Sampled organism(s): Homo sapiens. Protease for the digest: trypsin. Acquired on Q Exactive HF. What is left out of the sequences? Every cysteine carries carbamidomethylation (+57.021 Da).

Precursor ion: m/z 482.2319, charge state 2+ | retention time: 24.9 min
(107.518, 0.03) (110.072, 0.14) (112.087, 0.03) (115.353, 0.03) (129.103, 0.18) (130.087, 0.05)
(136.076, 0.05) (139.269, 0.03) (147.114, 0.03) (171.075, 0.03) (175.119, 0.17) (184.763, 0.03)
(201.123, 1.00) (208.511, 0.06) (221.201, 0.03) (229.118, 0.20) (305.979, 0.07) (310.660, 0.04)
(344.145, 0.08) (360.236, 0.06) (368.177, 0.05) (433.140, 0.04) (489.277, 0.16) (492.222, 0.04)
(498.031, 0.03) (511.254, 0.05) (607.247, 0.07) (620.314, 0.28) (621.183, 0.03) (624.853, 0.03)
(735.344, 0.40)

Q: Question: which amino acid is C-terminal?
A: Lysine (K).

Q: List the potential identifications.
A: DLDMEGRK - 99%

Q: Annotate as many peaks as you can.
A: 147.114 y1, 360.236 y3, 489.277 y4, 620.314 y5, 310.660 y5++, 735.344 y6, 368.177 y6++, 229.118 b2, 344.145 b3, 129.103 y1-H2O, 130.087 y1-NH3, 201.123 a2, 433.140 internal DMEG, 112.087 immonium R-NH3

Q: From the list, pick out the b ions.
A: b2 and b3.

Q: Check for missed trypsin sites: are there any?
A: Missed after R7; count 1.